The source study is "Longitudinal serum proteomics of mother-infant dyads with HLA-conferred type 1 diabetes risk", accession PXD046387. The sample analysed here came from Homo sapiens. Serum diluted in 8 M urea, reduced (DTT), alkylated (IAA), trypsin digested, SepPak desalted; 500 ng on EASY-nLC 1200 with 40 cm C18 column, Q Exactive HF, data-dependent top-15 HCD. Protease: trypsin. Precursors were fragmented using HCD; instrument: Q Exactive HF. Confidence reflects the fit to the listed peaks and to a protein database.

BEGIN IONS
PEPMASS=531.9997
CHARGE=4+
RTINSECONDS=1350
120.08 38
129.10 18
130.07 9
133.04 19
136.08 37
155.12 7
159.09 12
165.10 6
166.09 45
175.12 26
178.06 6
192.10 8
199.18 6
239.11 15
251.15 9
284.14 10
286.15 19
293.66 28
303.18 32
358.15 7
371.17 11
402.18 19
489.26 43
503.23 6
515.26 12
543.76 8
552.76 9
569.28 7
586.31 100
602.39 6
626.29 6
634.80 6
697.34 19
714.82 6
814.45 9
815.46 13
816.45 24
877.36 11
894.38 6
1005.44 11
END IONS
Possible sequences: {"YTHLSC[Carbamidomethyl]DKVFC[Carbamidomethyl]QPWQR": "firm"}
Modified residues: carbamidomethylation on C6 and carbamidomethylation on C11; Bonds covered: 10 of 15; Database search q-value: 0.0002; Protein match: Complement factor I (CFI, P05156); Neutral mass: 2123.970 Da
Peaks accounted for:
mz,ion
120.08,immonium F
133.04,immonium C(cam)
136.08,immonium Y
159.09,immonium W
175.12,y1+
239.11,int. TH
251.15,int. HL
284.14,int. PW
286.15,y2-NH3+
293.66,y4++
303.18,y2+
402.18,b3+
489.26,y3+
503.23,b8++
515.26,b4+
543.76,b9-H2O++
552.76,b9++
569.28,y4-NH3+
586.31,y4+
626.29,b10++
697.34,y5-NH3+
877.36,b7+
1005.44,b8+